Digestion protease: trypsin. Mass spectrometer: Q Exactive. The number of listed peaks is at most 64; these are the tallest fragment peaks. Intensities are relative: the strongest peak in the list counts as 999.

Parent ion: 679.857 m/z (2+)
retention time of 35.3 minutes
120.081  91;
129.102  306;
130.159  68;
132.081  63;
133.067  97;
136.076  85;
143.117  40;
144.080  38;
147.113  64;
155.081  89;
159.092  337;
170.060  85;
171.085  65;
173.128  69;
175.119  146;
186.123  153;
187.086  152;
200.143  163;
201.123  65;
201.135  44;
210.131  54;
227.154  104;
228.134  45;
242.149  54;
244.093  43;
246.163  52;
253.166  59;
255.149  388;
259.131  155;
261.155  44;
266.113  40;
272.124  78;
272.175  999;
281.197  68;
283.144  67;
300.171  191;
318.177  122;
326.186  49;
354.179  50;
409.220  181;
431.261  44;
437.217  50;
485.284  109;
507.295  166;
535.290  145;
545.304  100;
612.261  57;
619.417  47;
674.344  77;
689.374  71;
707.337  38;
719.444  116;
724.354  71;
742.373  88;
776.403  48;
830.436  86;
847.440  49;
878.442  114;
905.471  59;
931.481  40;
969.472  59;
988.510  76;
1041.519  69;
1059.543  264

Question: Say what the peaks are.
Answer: 261.155 y2 | 318.177 y3 | 431.261 y4 | 545.304 y5 | 674.344 y6 | 830.436 y8 | 931.481 y9 | 988.510 y10 | 1059.543 y11 | 300.171 b2 | 272.175 a2 | 242.149 internal-IAG | 159.092 W immonium

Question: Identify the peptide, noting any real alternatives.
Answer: WIAGTGVENIGKN - 99%

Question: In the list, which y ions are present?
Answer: y2, y3, y4, y5, y6, y8, y9, y10 and y11.

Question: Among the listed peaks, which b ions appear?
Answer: b2.